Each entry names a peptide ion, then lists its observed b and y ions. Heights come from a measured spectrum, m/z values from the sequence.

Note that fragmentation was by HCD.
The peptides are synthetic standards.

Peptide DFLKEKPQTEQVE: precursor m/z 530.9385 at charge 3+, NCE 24
148.060: 100 (y1)
247.129: 14 (y2)
263.103: 17 (b2)
376.187: 9 (b3)
504.282: 1 (b4)
544.293: 2 (b9++)
608.814: 13 (b10++)
633.324: 5 (b5)
672.843: 95 (b11++)
722.378: 73 (b12++)
761.419: 3 (b6)

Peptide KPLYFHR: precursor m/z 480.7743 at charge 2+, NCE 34
175.119: 39 (y1)
226.155: 10 (b2)
312.178: 5 (y2)
339.239: 4 (b3)
368.200: 3 (y5++)
416.727: 49 (y6++)
459.246: 15 (y3)
502.302: 2 (b4)
622.310: 43 (y4)
649.371: 2 (b5)
735.394: 43 (y5)
786.430: 2 (b6)
832.446: 100 (y6)

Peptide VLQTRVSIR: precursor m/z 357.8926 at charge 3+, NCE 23
175.119: 1 (y1)
213.160: 6 (b2)
366.230: 9 (y6++)
430.259: 100 (y7++)
486.801: 82 (y8++)

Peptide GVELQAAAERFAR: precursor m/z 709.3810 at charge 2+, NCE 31
157.097: 58 (b2)
175.119: 72 (y1)
246.156: 9 (y2)
286.140: 100 (b3)
375.206: 3 (y6++)
393.224: 18 (y3)
399.224: 23 (b4)
410.725: 5 (y7++)
446.243: 7 (y8++)
510.273: 13 (y9++)
513.272: 3 (b10++)
527.282: 8 (b5)
549.326: 25 (y4)
566.815: 81 (y10++)
598.320: 8 (b6)
622.325: 4 (b12++)
631.336: 23 (y11++)
669.357: 6 (b7)
678.368: 12 (y5)
680.870: 6 (y12++)
740.394: 4 (b8)
749.405: 6 (y6)
820.442: 10 (y7)
869.436: 3 (b9)
891.480: 13 (y8)
1019.538: 10 (y9)
1025.537: 5 (b10)
1172.606: 3 (b11)
1243.643: 17 (b12)
1261.665: 9 (y11)

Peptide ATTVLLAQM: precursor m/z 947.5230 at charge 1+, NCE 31
173.092: 7 (b2)
274.140: 18 (b3)
278.117: 26 (y2)
349.154: 17 (y3)
373.208: 100 (b4)
462.238: 8 (y4)
486.292: 85 (b5)
575.322: 8 (y5)
599.376: 32 (b6)
670.413: 14 (b7)

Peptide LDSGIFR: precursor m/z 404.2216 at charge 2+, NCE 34
175.119: 20 (y1)
229.118: 19 (b2)
322.187: 12 (y2)
373.172: 2 (b4)
435.271: 6 (y3)
492.293: 17 (y4)
579.325: 100 (y5)
694.352: 64 (y6)

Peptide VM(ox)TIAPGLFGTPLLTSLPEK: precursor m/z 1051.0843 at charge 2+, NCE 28
147.113: 4 (y1)
247.111: 31 (b2)
348.159: 40 (b3)
373.208: 32 (y3)
461.243: 27 (b4)
532.280: 43 (b5)
573.324: 10 (y5)
674.372: 12 (y6)
686.354: 2 (b7)
785.448: 43 (y15++)
787.456: 6 (y7)
799.438: 12 (b8)
820.967: 25 (y16++)
946.507: 8 (b9)
997.593: 36 (y9)
1003.528: 1 (b10)
1098.641: 5 (y10)
1104.576: 5 (b11)
1155.662: 34 (y11)
1302.730: 33 (y12)
1415.814: 3 (y13)
1472.836: 7 (y14)
1569.889: 100 (y15)
1640.926: 20 (y16)
1754.010: 1 (y17)

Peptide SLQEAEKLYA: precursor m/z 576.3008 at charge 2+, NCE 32
201.123: 100 (b2)
253.118: 65 (y2)
329.182: 34 (b3)
347.692: 4 (y6++)
393.703: 5 (b7++)
458.225: 35 (b4)
494.297: 39 (y4)
529.262: 12 (b5)
623.340: 19 (y5)
658.304: 24 (b6)
694.377: 32 (y6)
786.399: 13 (b7)
823.420: 40 (y7)
899.483: 81 (b8)

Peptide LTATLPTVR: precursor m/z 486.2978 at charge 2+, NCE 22
175.119: 2 (y1)
215.139: 48 (b2)
286.176: 2 (b3)
293.190: 2 (y5++)
375.235: 1 (y3)
379.232: 5 (y7++)
387.224: 12 (b4)
429.756: 7 (y8++)
472.288: 87 (y4)
500.308: 11 (b5)
585.372: 22 (y5)
686.420: 39 (y6)
757.457: 100 (y7)
858.504: 17 (y8)